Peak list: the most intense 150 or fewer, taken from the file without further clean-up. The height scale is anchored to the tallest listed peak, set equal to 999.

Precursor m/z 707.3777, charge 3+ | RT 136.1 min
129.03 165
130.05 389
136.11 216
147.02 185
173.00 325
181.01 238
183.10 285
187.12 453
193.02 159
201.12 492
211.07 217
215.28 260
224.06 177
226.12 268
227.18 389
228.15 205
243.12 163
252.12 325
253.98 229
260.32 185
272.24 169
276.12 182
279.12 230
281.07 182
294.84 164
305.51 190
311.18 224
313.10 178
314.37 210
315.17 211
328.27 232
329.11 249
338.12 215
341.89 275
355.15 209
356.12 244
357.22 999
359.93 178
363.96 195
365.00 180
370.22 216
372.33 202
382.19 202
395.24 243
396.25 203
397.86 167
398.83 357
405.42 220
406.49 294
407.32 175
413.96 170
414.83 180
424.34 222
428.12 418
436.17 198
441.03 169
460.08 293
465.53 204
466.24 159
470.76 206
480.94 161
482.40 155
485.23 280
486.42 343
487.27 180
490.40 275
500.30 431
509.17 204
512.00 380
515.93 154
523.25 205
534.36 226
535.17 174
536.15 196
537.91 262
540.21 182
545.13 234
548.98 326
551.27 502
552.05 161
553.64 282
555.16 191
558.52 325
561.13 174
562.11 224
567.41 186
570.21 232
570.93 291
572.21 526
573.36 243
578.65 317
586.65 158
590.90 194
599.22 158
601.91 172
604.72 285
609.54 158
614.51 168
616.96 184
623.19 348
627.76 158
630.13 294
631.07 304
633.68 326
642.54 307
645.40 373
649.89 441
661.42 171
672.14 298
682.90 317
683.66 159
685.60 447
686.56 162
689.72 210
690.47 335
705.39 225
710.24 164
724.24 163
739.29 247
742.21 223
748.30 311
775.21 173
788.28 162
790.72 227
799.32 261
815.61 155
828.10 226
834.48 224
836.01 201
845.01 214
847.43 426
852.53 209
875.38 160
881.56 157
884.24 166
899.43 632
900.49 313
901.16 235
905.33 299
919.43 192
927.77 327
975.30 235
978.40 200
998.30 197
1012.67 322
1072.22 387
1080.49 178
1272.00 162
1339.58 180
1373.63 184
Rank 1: SLINQNT[Phospho]QEITILSQPLK (fairly confident) / SLINQNTQEIT[Phospho]ILSQPLK (doubtful)
Modifications: phosphorylation on T7 | Molecular formula: C89H155N24O33P | Monoisotopic mass: 2119.0926 Da | Precursor mass error: +8.8 ppm | Bonds covered: 10 of 17 | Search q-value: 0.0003 | From protein: Kinetochore protein NDC80 (NDC80, P40460) | Taxon: Saccharomyces cerevisiae | Observed mass: 2119.111 Da | Order taken from the database: S1-L2, I3-N4, Q5-E9, T11-I12
Annotated peaks for the leading candidate: y(3) 357.22, y(8) 899.43, y(5) 572.21, b(2) 201.12, y(6) 685.60, y(14)++ 847.43, b(4) 428.12, a(2) 173.00, y(9) 1012.67, y(8) isotope 900.49, y(4) 485.23, y(5) isotope 573.36, y(2) 260.32, y(1) 147.02, y(2)-NH3 or y(4)++ 243.12, y(6) isotope 686.56

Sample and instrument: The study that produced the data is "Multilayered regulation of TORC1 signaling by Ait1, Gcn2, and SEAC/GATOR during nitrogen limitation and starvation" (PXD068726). Source species: Saccharomyces cerevisiae. Peptides were produced with trypsin as the protease. The mass spectrometer used for acquisition was Orbitrap Fusion Lumos. MS2 resolution: low (0.5 m/z tolerance).